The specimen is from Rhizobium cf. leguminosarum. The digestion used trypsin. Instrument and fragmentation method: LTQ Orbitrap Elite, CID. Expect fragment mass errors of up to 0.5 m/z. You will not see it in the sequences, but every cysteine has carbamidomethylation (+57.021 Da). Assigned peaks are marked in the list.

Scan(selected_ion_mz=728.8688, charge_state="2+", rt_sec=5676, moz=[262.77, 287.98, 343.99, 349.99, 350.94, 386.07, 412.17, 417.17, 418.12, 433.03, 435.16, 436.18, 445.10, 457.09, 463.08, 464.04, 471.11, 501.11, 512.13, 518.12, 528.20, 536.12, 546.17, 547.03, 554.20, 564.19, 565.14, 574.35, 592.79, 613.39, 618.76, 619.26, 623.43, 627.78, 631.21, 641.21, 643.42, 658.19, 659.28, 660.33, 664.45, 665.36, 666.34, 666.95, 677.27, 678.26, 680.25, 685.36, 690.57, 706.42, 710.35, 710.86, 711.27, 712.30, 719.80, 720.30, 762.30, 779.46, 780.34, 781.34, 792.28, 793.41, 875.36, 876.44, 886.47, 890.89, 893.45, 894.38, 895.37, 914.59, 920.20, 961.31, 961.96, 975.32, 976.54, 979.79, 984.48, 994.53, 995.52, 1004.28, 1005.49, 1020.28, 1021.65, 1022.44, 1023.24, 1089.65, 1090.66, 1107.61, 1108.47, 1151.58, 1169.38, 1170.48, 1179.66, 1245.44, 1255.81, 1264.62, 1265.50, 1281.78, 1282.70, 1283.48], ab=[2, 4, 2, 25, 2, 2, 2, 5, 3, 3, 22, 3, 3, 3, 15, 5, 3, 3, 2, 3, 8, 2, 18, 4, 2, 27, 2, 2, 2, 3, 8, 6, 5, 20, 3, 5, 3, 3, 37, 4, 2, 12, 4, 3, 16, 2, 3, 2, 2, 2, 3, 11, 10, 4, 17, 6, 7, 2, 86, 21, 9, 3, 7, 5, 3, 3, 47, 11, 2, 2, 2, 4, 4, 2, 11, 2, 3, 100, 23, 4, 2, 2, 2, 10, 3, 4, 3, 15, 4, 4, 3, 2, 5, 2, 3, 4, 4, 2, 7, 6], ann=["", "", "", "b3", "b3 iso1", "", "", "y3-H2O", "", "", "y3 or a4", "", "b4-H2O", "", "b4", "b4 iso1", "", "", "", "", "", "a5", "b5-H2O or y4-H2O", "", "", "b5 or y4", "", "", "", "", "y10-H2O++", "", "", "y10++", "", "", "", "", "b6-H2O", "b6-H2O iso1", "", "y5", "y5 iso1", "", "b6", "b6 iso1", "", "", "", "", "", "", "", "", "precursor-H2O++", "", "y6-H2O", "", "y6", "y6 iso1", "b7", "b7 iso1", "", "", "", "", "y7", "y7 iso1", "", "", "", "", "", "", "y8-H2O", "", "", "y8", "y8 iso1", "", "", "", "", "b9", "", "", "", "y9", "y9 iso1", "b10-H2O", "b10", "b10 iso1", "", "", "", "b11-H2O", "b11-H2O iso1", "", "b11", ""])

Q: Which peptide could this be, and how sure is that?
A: SDFITIDTEFLR, firm, 99%

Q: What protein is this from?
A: Ribonuclease D (rnd, A0ABD7PPC0, Rhizobium leguminosarum), residues 18 to 29 (other genes whose proteins hold it: 1).

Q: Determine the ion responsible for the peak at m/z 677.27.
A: The ion observed at m/z 677.27 is b6. It represents the first 6 residues (SDFITI), charge 1+.